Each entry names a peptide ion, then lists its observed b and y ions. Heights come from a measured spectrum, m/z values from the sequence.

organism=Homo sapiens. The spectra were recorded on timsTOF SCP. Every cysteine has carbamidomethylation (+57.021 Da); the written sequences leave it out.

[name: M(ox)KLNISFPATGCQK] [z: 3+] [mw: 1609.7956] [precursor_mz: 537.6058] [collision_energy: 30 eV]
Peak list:
275.1714 / 43 y2;
276.1376 / 41 b2;
381.1842 / 69 y7++;
389.2217 / 57 b3;
435.2020 / 29 y3;
492.2235 / 8 y4;
498.2344 / 43 y9++;
503.2646 / 32 b4;
593.2712 / 60 y5;
616.3487 / 37 b5;
664.3083 / 100 y6;
668.3399 / 34 y12++;
703.3807 / 22 b6;
761.3610 / 56 y7;
850.4492 / 51 b7;
908.4294 / 19 y8;
1018.5390 / 17 b9

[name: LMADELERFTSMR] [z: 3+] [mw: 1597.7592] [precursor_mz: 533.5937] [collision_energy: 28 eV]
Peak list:
245.1318 / 20 b2;
393.1915 / 11 y3;
399.2080 / 82 y6++;
494.2391 / 65 y4;
520.2713 / 84 y8++;
560.2385 / 17 b5;
584.7926 / 53 y9++;
641.3076 / 100 y5;
642.3061 / 68 y10++;
677.8246 / 72 y11++;
743.3448 / 62 y12++

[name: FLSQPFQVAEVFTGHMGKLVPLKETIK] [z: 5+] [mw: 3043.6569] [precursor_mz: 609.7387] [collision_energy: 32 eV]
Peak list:
261.1598 / 37 b2;
361.2445 / 44 y3;
414.7631 / 68 y7++;
476.2504 / 100 b4;
490.2871 / 34 y4;
573.3031 / 60 b5;
618.3821 / 37 y5;
720.3715 / 40 b6;
775.9580 / 28 y14++;
826.4818 / 61 y15++;
828.5189 / 45 y7;
900.0161 / 29 y16++;
927.5873 / 49 y8;
949.5502 / 31 y17++;
1342.7170 / 6 b24++

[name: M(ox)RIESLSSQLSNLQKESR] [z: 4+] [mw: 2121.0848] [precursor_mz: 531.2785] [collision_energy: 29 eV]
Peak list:
260.1479 / 32 y4++;
262.1510 / 73 y2;
273.6389 / 74 b4++;
391.1936 / 22 y3;
417.2129 / 48 b7++;
417.2278 / 39 b3;
437.7407 / 100 y7++;
481.2567 / 13 y8++;
519.2885 / 52 y4;
524.7582 / 5 b9++;
537.7988 / 12 y9++;
546.2704 / 48 b4;
601.8280 / 44 y10++;
633.3025 / 72 b5;
645.3441 / 54 y11++;
647.3471 / 56 y5;
688.8600 / 49 y12++;
745.4021 / 33 y13++;
746.3865 / 35 b6;
760.4312 / 42 y6;
833.4186 / 5 b7;
874.4741 / 30 y7;
961.5061 / 52 y8;
1074.5902 / 8 y9

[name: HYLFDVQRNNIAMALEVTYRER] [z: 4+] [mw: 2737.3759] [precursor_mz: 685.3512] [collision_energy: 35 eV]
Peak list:
301.1295 / 100 b2;
412.2247 / 46 y6++;
414.2136 / 44 b3;
452.2216 / 29 b7++;
533.2880 / 57 y8++;
561.2820 / 23 b4;
568.8066 / 57 y9++;
587.2936 / 79 b9++;
623.3260 / 28 y4;
634.3268 / 43 y10++;
644.3151 / 36 b10++;
669.8453 / 59 y11++;
676.3090 / 72 b5;
700.8571 / 56 b11++;
724.3737 / 12 y5;
736.3757 / 38 b12++;
775.3774 / 14 b6;
783.4089 / 12 y13++;
823.4421 / 17 y6;
837.4145 / 27 b14++;
840.4303 / 17 y14++;
893.9565 / 46 b15++;
903.4359 / 12 b7;
952.4847 / 15 y7;
1032.0444 / 35 y17++;
1089.5579 / 28 y18++;
1282.6394 / 14 b21++

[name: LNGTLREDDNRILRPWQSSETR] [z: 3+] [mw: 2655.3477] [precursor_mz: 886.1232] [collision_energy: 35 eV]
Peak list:
276.1666 / 96 y2;
386.2034 / 65 b4;
492.2412 / 100 y4;
784.4312 / 99 b7;
821.9423 / 84 y13++;
879.4557 / 91 y14++;
1014.4850 / 15 b9

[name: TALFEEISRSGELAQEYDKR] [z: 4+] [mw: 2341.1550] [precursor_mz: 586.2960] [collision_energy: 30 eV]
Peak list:
286.1761 / 59 b3;
303.2139 / 61 y2;
418.2408 / 29 y3;
419.7063 / 64 y6++;
455.2249 / 89 y7++;
581.3042 / 86 y4;
648.3149 / 60 y11++;
710.3468 / 37 y5;
769.8815 / 100 y13++;
826.4235 / 93 y14++;
838.4053 / 25 y6;
890.9448 / 80 y15++;
891.4458 / 86 b8;
909.4424 / 73 y7;
955.4661 / 43 y16++

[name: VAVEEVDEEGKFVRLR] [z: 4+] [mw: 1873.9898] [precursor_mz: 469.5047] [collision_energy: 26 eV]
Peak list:
409.7716 / 64 y6++;
438.2823 / 96 y7++;
502.8036 / 76 y8++;
528.2664 / 65 b5;
543.3726 / 68 y4;
567.3250 / 87 y9++;
624.8384 / 100 y10++;
674.3726 / 77 y11++;
738.8939 / 91 y12++;
794.4043 / 54 b14++;
803.4152 / 58 y13++;
875.5574 / 53 y7

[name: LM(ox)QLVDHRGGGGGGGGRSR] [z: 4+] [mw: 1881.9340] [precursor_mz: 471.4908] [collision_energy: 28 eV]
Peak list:
261.1267 / 37 b2;
389.1853 / 49 b3;
437.7155 / 29 y11++;
502.2694 / 100 b4;
584.2955 / 60 y13++

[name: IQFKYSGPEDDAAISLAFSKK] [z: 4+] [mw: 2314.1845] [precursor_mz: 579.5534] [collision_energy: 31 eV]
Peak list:
242.1499 / 30 b2;
362.2398 / 54 y3;
389.2183 / 34 b3;
390.7343 / 55 y7++;
412.7187 / 36 b7++;
509.3082 / 73 y4;
517.3133 / 21 b4;
525.7664 / 39 b9++;
575.8270 / 47 y11++;
580.3453 / 77 y5;
583.2798 / 36 b10++;
633.3405 / 34 y12++;
640.7933 / 43 b11++;
676.3119 / 100 b12++;
680.3766 / 41 b5;
693.4294 / 35 y6;
746.3881 / 46 y14++;
767.4086 / 36 b6;
780.4614 / 27 y7;
818.4149 / 61 y16++;
824.4301 / 6 b7;
893.5455 / 7 y8;
964.5826 / 37 y9;
1035.6198 / 43 y10

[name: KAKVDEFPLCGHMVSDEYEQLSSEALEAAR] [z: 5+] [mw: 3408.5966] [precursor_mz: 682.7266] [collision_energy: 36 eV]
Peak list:
246.1561 / 65 y2;
328.2343 / 33 b3;
380.2034 / 77 y7++;
427.3027 / 58 b4;
446.2358 / 59 y4;
458.2504 / 84 b8++;
467.2354 / 84 y9++;
542.3297 / 47 b5;
559.3198 / 73 y5;
594.8077 / 33 b10++;
623.3184 / 63 b11++;
630.3569 / 83 y6;
671.3723 / 23 b6;
691.8479 / 45 b12++;
757.3682 / 70 b13++;
759.3995 / 20 y7;
806.9023 / 100 b14++;
818.4407 / 61 b7;
846.4316 / 21 y8;
907.9318 / 42 b16++;
915.4935 / 33 b8;
933.4636 / 33 y9;
948.9447 / 59 y17++;
972.4531 / 34 b17++;
1046.5476 / 20 y10;
1053.9847 / 51 b18++;
1174.6062 / 35 y11